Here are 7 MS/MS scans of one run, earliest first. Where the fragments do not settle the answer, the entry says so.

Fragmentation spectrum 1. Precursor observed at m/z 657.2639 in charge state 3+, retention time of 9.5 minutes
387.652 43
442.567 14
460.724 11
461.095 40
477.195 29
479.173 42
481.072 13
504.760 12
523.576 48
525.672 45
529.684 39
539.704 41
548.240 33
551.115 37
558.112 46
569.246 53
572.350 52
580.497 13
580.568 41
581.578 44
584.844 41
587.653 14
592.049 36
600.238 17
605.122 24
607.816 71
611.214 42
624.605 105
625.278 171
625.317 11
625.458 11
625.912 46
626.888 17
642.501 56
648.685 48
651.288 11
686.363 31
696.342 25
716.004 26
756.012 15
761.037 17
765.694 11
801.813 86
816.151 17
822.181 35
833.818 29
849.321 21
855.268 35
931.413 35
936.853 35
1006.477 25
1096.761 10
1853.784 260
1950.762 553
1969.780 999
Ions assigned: none
Plausible peptides: unknown
Measured neutral mass: 1968.770 Da

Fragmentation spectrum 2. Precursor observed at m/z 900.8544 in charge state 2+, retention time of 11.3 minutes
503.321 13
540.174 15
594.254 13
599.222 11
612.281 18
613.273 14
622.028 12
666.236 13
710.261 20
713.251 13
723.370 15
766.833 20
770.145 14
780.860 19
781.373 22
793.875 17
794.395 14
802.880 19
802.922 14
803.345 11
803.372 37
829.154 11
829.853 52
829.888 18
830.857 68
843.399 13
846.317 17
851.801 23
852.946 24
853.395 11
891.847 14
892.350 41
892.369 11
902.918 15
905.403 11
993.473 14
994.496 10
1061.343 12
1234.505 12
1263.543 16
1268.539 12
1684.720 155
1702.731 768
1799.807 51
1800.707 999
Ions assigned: none
Plausible peptides: no peptide assigned
Measured neutral mass: 1799.694 Da

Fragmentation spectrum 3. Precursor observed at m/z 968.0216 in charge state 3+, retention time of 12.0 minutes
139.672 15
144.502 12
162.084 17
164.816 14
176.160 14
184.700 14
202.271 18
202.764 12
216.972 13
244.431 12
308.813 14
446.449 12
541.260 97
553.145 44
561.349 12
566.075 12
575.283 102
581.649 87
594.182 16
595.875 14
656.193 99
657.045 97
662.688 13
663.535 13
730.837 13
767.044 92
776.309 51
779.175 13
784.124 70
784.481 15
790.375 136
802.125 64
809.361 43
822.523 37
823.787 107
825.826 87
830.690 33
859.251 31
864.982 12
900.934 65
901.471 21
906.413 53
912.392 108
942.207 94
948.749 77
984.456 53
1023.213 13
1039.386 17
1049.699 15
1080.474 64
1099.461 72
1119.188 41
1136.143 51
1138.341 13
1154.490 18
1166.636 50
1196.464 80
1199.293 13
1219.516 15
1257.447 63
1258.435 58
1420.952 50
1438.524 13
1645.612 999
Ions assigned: none
Plausible peptides: unknown
Measured neutral mass: 2901.043 Da

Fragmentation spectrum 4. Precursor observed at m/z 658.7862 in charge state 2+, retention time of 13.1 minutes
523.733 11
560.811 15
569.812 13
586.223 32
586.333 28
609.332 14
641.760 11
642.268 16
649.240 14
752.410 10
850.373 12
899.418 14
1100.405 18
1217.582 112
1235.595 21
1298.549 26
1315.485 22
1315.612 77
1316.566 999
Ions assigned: none
Plausible peptides: unassigned
Measured neutral mass: 1315.558 Da

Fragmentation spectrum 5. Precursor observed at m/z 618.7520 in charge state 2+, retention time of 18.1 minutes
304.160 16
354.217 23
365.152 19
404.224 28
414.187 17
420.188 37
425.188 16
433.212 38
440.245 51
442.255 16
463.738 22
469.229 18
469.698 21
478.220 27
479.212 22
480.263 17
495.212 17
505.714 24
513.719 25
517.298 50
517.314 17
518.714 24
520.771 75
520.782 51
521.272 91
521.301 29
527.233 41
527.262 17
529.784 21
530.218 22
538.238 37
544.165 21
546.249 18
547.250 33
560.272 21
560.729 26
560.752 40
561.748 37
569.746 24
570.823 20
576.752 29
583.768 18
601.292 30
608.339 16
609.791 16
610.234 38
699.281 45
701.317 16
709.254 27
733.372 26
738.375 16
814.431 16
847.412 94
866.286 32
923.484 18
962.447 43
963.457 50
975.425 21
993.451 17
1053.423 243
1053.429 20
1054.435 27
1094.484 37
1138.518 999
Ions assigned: none
Plausible peptides: not identified
Measured neutral mass: 1235.489 Da

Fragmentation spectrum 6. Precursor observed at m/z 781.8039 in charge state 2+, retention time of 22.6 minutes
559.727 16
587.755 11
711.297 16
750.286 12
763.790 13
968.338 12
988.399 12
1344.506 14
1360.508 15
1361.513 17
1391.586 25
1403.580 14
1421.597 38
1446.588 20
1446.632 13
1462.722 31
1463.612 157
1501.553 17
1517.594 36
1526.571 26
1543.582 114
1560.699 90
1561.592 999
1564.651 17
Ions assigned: none
Plausible peptides: no reliable match
Measured neutral mass: 1561.593 Da

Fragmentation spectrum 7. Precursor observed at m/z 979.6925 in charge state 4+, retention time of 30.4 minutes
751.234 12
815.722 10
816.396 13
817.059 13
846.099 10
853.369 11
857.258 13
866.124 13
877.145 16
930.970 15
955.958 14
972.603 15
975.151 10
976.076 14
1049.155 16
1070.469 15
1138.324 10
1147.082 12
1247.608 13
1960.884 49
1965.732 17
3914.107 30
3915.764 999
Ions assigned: none
Plausible peptides: unknown
Measured neutral mass: 3914.741 Da

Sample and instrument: The biological source of the sample is Homo sapiens. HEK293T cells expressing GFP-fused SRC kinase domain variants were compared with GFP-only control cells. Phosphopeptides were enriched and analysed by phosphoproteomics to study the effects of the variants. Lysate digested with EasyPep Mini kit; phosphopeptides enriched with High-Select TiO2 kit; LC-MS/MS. Sample conditions: strain: HEK293T; material: cell lysate; extract: TiO2 phosphopeptide enrichment. The proteins had been digested by trypsin.